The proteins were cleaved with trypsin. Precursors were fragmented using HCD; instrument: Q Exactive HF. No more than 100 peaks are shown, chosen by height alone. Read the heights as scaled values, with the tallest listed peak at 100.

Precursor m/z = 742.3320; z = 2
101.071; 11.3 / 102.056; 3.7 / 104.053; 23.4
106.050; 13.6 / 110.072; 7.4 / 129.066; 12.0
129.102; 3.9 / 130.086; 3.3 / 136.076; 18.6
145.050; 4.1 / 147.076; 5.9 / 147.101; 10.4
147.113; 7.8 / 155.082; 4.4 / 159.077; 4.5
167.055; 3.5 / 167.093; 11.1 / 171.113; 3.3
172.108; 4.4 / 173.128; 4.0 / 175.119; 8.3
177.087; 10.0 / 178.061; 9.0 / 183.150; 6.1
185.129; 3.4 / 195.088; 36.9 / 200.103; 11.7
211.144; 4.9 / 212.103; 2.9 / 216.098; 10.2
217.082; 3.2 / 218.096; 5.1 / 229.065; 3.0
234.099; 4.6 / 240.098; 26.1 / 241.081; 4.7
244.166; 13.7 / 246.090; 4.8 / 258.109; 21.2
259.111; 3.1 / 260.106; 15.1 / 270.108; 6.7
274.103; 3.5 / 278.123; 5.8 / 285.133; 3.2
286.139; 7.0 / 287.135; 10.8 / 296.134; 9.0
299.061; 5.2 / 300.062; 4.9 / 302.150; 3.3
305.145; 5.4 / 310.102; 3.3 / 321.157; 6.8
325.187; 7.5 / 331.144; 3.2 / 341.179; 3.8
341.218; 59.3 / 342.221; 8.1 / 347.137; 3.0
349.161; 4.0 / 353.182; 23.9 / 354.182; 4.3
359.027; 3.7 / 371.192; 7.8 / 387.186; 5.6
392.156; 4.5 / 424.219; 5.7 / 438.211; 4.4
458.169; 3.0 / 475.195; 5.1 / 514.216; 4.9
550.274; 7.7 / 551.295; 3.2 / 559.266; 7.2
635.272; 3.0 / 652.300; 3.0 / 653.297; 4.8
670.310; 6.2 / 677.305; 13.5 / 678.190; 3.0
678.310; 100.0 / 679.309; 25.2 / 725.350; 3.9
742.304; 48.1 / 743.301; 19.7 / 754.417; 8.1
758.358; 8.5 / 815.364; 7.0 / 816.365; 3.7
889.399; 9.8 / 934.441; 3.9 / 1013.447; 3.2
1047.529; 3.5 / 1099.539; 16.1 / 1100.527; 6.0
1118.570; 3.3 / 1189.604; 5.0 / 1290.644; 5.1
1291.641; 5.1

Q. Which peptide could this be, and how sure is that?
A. EQLANNYTNMQAS, probability 99%

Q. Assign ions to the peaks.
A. 106.050: y(1), 177.087: y(2), 305.145: y(3), 258.109: b(2), 371.192: b(3), 670.310: b(6), 934.441: b(8), 159.077: y(2)-H2O, 287.135: y(3)-H2O, 240.098: b(2)-H2O, 241.081: b(2)-NH3, 353.182: b(3)-H2O, 424.219: b(4)-H2O, 652.300: b(6)-H2O, 653.297: b(6)-NH3, 815.364: b(7)-H2O, 102.056: a(1), 331.144: int MQA, 347.137: int TNM, 392.156: int NNY, 475.195: int TNMQ, 101.071: imm. Q, 104.053: imm. M, 136.076: imm. Y, 259.111: b(2) isotope, 354.182: b(3)-H2O isotope, 816.365: b(7)-H2O isotope